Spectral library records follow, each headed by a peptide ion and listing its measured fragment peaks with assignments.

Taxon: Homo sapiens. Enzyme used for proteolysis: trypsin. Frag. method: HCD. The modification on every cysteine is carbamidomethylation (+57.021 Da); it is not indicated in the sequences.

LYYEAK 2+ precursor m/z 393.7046
```
119.049   21
129.096   12
129.103   216 y1-H2O
130.086   84 y1-NH3
136.076   1000 Y immonium
147.113   157 y1
149.023   37
151.027   25
151.679   13
175.119   17
178.836   12
186.123   26
192.399   11
192.763   15
200.139   82 y2-H2O
201.124   16 y2-NH3
215.642   12
218.150   602 y2
249.159   662 a2
250.736   15
265.117   90 int. YE-CO
269.512   14
277.154   77 b2
292.471   14
293.113   162 int. YE
299.139   128 int. YY-CO
305.990   34
313.022   15
327.132   141 int. YY
329.181   177 y3-H2O
347.192   157 y3
364.149   66 int. YEA
456.176   94 int. YYE
482.767   38
510.256   917 y4
527.212   31 int. YYEA
673.318   659 y5
683.112   17
688.306   19
```
Est. probability: 99%

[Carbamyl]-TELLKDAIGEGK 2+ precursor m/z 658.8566
```
127.049   234
129.101   360 y1-H2O
129.106   40
130.085   86 y1-NH3
145.060   115 b1
147.113   148 y1
175.119   35
186.124   138 y2-H2O
187.071   50 int. DA
187.108   44 y2-NH3
199.180   67
203.103   120
204.134   608 y2
213.086   52
215.139   57 int. EL-CO
231.097   333
242.186   87 int. LK
243.134   55 int. EL
256.093   1000 b2-H2O
274.103   291 b2
300.155   74 int. DAI
315.166   129 y3-H2O
319.161   35
333.176   82 y3
342.165   35
344.182   222
357.177   52 int. DAIG
357.213   40 int. LKD
359.192   152 a3
370.160   59
372.188   41 y4-H2O
387.187   514 b3
390.198   533 y4
409.224   97 y8^2
428.250   123 int. LKDA
455.213   33
465.766   77 y9^2
485.271   107 y5-H2O
500.271   96 b4
503.282   167 y5
522.307   135 y10^2
541.335   73
574.319   281 y6
577.824   76 y11-H2O^2
586.829   91 y11^2
614.314   135
637.353   236
649.848   50 prec-H2O^2
650.343   79 prec-NH3^2
671.336   61 y7-H2O
689.346   560 y7
700.387   50
726.370   34 b6-NH3
727.399   73
743.392   116 b6
771.427   56
799.430   71 y8-H2O
814.430   101 b7
817.441   793 y8
840.481   42
912.514   41 y9-H2O
930.527   482 y9
1043.609   180 y10
1172.654   38 y11
```
Est. probability: 99%

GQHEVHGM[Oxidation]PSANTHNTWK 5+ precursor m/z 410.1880
```
110.071   415 H immonium
129.102   280 y1-H2O
130.086   207 y1-NH3
140.070   107
141.065   98
147.112   224 y1
157.097   258 int. PS-CO
159.091   220 W immonium
169.060   178 b2-NH3
185.091   148 int. PS
186.086   200 b2
249.159   99
267.464   432
276.796   93
280.632   77
295.011   1000
298.130   88 b8^3
305.990   444
317.146   79
322.822   83
323.148   77 b3
328.826   454
330.663   95
333.189   100 y2
334.677   124
335.007   78
337.021   228
344.153   167
344.660   90 b6^2
350.157   96
350.492   134
352.032   87
353.156   81 int. NTH
354.150   128
359.491   79 b10^3
364.657   86 b7-NH3^2
373.171   511 b7^2
383.859   97
384.209   100
389.685   82
392.667   303
393.173   155
393.700   133 y6^2
394.195   133
400.693   167
414.690   96
441.714   126 y7-H2O^2
442.207   136 y7-NH3^2
446.689   783 b8^2
450.719   208 y7^2
452.186   79 b4
456.203   77
457.725   129
469.247   164
477.729   116 y8-NH3^2
486.237   312 y8^2
501.244   353
529.735   105
531.283   96
548.280   231 y4
551.252   76 b5
685.340   215 y5
707.295   84
786.385   124 y6
```
Est. probability: 99%

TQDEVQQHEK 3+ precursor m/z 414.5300
```
147.113   285 y1
175.087   138
175.119   65
181.060   158
183.113   84
195.076   345
199.071   64
204.134   164
212.104   163 b2-H2O
217.082   544 int. DE-CO
227.066   147 int. DE-H2O
228.134   74 int. VQ
230.113   388 b2
245.076   777 int. DE
249.099   78 int. HE-H2O
258.144   364 y2-H2O
267.108   269 int. HE
276.155   282 y2
281.136   123
285.119   73
326.163   77 y5-H2O^2
326.658   216 y5-NH3^2
328.114   74 b3-NH3
345.142   88 b3
349.182   151
356.110   172
375.177   65
377.156   74
377.931   355
382.182   151
382.830   176
384.703   392 y6^2
386.214   691
388.503   835
389.215   192
396.102   162
406.207   67
408.856   161 prec-NH3^3
409.178   76
431.703   135
440.218   208 y7-H2O^2
449.222   157 y7^2
460.251   246
474.182   176 b4
489.221   68
498.227   176 y8-NH3^2
506.198   68
506.737   879 y8^2
523.264   240 y4-H2O
524.245   346 y4-NH3
527.284   317
541.273   433 y4
553.747   89
561.263   513
562.257   1000 y9-NH3^2
562.746   455
563.291   66
599.824   196
634.292   146
635.287   202
651.321   305 y5-H2O
652.309   787 y5-NH3
669.331   731 y5
768.398   551 y6
```
Est. probability: 99%